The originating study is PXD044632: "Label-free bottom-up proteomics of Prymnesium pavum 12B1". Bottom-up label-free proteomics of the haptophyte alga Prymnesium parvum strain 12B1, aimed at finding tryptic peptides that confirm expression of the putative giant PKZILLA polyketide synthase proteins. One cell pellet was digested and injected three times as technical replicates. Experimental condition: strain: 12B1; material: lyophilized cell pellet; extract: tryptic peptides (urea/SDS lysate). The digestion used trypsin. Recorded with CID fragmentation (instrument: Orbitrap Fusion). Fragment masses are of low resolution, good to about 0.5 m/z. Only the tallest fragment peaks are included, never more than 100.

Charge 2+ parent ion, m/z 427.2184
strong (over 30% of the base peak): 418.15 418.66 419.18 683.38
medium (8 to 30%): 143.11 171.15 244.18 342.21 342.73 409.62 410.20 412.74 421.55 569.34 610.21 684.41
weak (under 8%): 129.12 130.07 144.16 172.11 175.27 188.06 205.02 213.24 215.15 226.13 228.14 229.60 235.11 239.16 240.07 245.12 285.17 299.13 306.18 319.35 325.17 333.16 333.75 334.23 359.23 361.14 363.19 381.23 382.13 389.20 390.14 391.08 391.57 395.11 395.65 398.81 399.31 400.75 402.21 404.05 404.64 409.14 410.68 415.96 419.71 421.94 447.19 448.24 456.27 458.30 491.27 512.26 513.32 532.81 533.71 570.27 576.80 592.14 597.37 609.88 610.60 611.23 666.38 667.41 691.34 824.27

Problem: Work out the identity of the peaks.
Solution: 418.66 is precursor-H2O²⁺ | 683.38 is y6 | 143.11 is a2 | 342.21 is b4 | 684.41 is y6 M+1 | 244.18 is y2 | 569.34 is y5 | 610.21 is b6 | 171.15 is b2 | 512.26 is y4 | 570.27 is y5 M+1 | 285.17 is b3 | 226.13 is y2-H2O | 381.23 is y3 | 666.38 is y6-NH3 | 129.12 is y1-H2O | 513.32 is y4 M+1 | 382.13 is y3 M+1

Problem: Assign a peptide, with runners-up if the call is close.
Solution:
1) GINGMHPK (confident)

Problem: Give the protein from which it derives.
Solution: 60S ribosomal protein L7 (AB1Y20_013660, A0AB34IG56), residues 87 to 94.

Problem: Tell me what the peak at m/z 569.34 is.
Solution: The ion y5 gives the peak at m/z 569.34; it corresponds to the last 5 residues (GMHPK), charge 1+.

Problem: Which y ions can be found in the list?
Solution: y2, y3, y4, y5 and y6.

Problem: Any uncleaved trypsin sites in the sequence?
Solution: No, none.